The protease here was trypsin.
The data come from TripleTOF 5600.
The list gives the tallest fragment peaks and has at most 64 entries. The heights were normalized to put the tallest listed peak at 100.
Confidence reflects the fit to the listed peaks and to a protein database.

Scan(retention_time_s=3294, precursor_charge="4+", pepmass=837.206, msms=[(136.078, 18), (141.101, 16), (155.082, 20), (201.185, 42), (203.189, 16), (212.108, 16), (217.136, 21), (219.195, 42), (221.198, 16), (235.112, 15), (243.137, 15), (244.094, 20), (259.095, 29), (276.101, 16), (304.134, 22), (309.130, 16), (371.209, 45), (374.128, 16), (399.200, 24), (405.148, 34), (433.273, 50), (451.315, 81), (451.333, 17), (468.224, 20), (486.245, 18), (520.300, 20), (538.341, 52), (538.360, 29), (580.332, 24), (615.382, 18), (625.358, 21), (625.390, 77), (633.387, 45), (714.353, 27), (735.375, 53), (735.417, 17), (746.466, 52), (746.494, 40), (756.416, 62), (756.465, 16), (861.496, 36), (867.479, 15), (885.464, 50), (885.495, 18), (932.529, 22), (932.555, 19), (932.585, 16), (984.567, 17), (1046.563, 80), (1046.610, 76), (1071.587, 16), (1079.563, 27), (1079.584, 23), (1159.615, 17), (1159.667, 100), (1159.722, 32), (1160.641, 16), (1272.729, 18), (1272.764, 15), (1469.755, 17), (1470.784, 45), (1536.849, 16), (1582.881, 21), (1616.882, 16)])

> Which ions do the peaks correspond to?
- b9+, 1159.667
- y1+, 451.315
- b8+, 1046.563
- y3+, 625.390
- y4+, 756.416
- y11++, 735.375
- y2+, 538.341
- b4+, 746.466
- b1+, 433.273
- y5+, 885.464
- b3+, 633.387
- b5+, 861.496
- internal PGPF, 399.200
- b6+, 932.529
- internal PG, 155.082
- b2+, 520.300
- b3-H2O+, 615.382
- y11+, 1469.755
- y7+, 1071.587
- b13+, 1616.882
- b10+, 1272.764

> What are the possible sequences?
(itraq8)-QSLIN(deam)AGGIIEQSFLPGPFSVEMSSK(itraq8)
Estimated probability: 99%

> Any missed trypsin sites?
Zero.

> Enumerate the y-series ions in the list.
y1, y2, y3, y4, y5, y7 and y11.

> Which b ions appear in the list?
b1, b2, b3, b4, b5, b6, b8, b9, b10 and b13.

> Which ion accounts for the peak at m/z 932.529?
The ion b6+ gives the peak at m/z 932.529; it corresponds to the first 6 residues (QSLINA), charge 1+.